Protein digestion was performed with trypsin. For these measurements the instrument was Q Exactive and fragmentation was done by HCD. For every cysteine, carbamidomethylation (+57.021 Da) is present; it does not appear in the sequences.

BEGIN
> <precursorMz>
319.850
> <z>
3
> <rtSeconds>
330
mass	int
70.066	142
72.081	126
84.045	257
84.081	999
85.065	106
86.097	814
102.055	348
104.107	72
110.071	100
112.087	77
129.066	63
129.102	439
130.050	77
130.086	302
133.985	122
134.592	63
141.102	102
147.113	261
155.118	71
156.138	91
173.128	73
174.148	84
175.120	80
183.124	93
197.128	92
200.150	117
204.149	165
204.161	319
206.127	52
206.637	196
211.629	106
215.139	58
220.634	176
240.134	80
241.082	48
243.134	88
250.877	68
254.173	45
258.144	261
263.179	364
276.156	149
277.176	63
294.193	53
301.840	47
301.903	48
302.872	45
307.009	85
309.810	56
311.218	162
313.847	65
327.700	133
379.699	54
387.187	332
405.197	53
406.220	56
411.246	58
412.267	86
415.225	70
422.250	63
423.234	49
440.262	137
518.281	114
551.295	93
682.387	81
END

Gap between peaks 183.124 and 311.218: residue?
The gap amounts to 128.094; the matching residue is lysine (K) at residue mass 128.095.

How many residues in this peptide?
The peptide is 7 residues long.

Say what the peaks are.
147.113 is y1, 276.156 is y2, 405.197 is y3, 518.281 is y4, 183.124 is b1, 311.218 is b2, 440.262 is b3, 220.634 is b3(2+), 277.176 is b4(2+), 682.387 is b5, 406.220 is b6(2+), 129.102 is y1-H2O, 130.086 is y1-NH3, 258.144 is y2-H2O, 387.187 is y3-H2O, 379.699 is y6-NH3(2+), 294.193 is b2-NH3, 422.250 is b3-H2O, 423.234 is b3-NH3, 211.629 is b3-H2O(2+), 412.267 is a3, 313.847 is precursor-H2O(3+), 84.045 is imm. E-H2O, 84.081 is imm. K-NH3, 86.097 is imm. L/I, 102.055 is imm. E, 112.087 is imm. R-NH3

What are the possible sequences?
{"[Delta:H(2)C(2)]-RKELEEK": "90%"}

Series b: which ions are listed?
b1, b2, b3, b4, b5 and b6.

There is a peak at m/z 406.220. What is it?
The signal at m/z 406.220 is annotated b6(2+): the first 6 residues (RKELEE), charge 2+.

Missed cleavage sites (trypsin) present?
2 missed: after R1 and K2.